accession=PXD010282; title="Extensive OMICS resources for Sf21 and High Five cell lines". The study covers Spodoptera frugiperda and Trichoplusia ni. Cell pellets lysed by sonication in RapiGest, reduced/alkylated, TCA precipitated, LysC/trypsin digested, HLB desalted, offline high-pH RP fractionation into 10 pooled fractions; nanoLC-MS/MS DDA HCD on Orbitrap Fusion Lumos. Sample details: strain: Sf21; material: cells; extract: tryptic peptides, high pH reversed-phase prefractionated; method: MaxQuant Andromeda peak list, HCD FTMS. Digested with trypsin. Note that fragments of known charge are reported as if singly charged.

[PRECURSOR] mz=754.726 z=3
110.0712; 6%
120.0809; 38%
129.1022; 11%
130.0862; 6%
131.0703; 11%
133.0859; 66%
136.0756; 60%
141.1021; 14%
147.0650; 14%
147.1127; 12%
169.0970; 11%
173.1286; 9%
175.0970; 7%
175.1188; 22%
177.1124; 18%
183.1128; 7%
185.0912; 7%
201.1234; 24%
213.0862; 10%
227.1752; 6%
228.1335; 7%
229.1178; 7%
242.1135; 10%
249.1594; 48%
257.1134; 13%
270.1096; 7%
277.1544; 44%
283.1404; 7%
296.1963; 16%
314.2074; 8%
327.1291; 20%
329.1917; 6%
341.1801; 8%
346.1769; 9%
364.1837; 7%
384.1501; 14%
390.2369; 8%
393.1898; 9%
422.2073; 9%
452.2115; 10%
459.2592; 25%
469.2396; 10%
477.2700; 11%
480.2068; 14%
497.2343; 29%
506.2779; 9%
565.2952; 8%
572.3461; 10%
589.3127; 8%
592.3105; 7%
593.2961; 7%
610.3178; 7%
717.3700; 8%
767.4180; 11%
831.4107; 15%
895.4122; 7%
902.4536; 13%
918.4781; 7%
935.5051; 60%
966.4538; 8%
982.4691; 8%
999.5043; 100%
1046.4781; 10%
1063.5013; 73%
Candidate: YLLSLLGPDNLPANQM[Oxidation]LAM[Oxidation]R, fairly high
Elemental formula: C99H164N26O30S2 | Theoretical neutral mass: 2261.1548 Da | Explained intensity: 52% | Cleavages seen: 9 of 19 | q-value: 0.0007 | Observed mass: 2261.156 Da | Residues whose order the peaks leave open: Y1-L2, L5-L11, N14-M16, A18-M19
Fragment matches: 175.12 [y1], 393.19 [y3], 506.28 [y4], 895.41 [y7], 966.45 [y8], 1063.50 [y9], 277.15 [b2], 390.24 [b3], 477.27 [b4], 329.19 [y3-CH4SO], 589.31 [y5-CH4SO], 717.37 [y6-CH4SO], 831.41 [y7-CH4SO], 902.45 [y8-CH4SO], 999.50 [y9-CH4SO], 1046.48 [y9-NH3], 459.26 [b4-H2O], 572.35 [b5-H2O], 249.16 [a2], 270.11 [int GPD], 283.14 [int PAN], 296.20 [int LLS-H2O], 314.21 [int LLS], 327.13 [int PDN], 384.15 [int GPDN], 136.08 [Imm-Y]